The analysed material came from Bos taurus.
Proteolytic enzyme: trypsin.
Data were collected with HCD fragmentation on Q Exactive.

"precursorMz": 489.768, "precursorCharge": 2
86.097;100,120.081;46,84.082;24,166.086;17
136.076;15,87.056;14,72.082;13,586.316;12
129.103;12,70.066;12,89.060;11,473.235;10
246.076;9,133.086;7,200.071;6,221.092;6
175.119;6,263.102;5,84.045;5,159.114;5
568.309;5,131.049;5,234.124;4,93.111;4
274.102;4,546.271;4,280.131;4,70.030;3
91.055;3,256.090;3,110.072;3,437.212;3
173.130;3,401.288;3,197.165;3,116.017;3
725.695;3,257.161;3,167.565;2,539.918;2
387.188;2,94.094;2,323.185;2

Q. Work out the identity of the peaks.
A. imm(L/I) 86.097, imm(F) 120.081, imm(K-NH3) 84.082, y1 166.086, imm(N) 87.056, b6 586.316, b5 473.235, y2-NH3 263.102, b6-H2O 568.309, int GTD 274.102, y2 280.131, b3 257.161, int GTDL 387.188

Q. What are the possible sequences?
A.
- KAGTDLLNF [firm]